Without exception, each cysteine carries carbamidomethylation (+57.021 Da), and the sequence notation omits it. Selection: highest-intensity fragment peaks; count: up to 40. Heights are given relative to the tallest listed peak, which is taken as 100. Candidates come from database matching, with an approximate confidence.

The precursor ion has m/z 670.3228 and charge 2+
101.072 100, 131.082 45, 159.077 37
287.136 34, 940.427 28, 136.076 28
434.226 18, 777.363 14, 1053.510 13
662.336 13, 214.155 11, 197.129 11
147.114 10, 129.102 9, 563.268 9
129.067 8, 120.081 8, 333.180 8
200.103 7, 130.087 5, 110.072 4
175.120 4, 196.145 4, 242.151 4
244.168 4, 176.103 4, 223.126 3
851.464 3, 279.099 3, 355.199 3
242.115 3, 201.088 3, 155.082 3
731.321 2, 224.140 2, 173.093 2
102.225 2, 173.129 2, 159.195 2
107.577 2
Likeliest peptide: SAQIYDVETGEK (confident, 99%)
Modified residues: none; Molecular formula: C57H90N14O23; Calculated monoisotopic mass: 1338.6303 Da; Precursor mass error: +0.5 ppm; Cleavages seen: 8 of 11; Protein: Transcriptional repressor Tup1 N-terminal domain-containing protein (SMACR_07111, A0A8S8ZQ94)
Identified fragments:
m/z 101.07: imm. Q
m/z 129.10: y(1)-H2O+
m/z 130.09: y(1)-NH3+
m/z 131.08: a(2)+
m/z 136.08: imm. Y
m/z 147.11: y(1)+
m/z 159.08: b(2)+
m/z 200.10: int(AQ)
m/z 214.16: int(QI-CO)
m/z 242.15: int(QI)
m/z 279.10: int(YD)
m/z 287.14: b(3)+
m/z 333.18: y(3)+
m/z 434.23: y(4)+
m/z 563.27: y(5)+
m/z 662.34: y(6)+
m/z 940.43: y(8)+
m/z 1053.51: y(9)+

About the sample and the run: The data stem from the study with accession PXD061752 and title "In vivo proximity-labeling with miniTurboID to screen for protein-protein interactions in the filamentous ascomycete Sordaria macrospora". organism=Sordaria macrospora. Sample conditions: material: mycelium, biotin affinity-enriched proteins; medium: Biomalt maize medium. Protease for the digest: trypsin. The instrument in this experiment was Q Exactive HF. Note that fragments of known charge are reported as if singly charged.